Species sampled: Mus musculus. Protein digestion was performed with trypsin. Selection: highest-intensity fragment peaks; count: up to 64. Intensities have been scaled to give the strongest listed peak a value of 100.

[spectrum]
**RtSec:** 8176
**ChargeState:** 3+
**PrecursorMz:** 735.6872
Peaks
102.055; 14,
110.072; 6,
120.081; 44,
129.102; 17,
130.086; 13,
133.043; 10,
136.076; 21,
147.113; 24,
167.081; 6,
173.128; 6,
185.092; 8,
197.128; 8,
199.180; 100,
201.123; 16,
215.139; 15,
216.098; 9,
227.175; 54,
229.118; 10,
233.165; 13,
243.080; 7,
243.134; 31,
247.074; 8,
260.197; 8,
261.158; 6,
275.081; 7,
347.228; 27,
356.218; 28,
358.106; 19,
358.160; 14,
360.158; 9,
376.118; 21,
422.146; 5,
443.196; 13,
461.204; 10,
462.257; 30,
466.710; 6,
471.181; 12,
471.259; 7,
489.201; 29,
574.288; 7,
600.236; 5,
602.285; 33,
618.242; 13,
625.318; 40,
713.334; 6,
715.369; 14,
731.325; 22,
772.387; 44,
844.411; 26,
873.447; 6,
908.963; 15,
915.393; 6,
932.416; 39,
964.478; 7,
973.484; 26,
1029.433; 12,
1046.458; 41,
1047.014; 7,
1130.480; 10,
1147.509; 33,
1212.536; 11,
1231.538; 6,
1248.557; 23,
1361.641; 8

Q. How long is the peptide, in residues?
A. Residue count: 18.

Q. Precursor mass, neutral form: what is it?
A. That works out to 2204.040 Da: (m/z − 1.00728) × 3.

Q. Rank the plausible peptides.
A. {"ILEMDIELTTNC(cam)FYDSLK": "confident, 99%"}

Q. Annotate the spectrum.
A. 102.055 (imm E) | 120.081 (imm F) | 129.102 (y1-H2O) | 130.086 (y1-NH3) | 133.043 (imm C(cam)) | 136.076 (imm Y) | 147.113 (y1) | 173.128 (SL-CO internal) | 197.128 (LT-H2O internal) | 199.180 (a2) | 201.123 (SL internal) | 215.139 (LT internal) | 216.098 (TN internal) | 227.175 (b2) | 229.118 (DI internal) | 243.134 (LE internal) | 247.074 (MD internal) | 260.197 (y2) | 275.081 (NC(cam) internal) | 347.228 (y3) | 356.218 (b3) | 358.106 (EMD-H2O internal) | 358.160 (DIE internal) | 360.158 (MDI internal) | 376.118 (EMD internal) | 422.146 (NC(cam)F internal) | 462.257 (y4) | 466.710 (y7^2+) | 489.201 (LEMD internal) | 574.288 (a5) | 602.285 (b5) | 625.318 (y5) | 715.369 (b6) | 772.387 (y6) | 844.411 (b7) | 915.393 (y7-NH3) | 932.416 (y7) | 1029.433 (y8-NH3) | 1046.458 (y8) | 1130.480 (y9-NH3) | 1147.509 (y9) | 1231.538 (y10-NH3) | 1248.557 (y10) | 1361.641 (y11)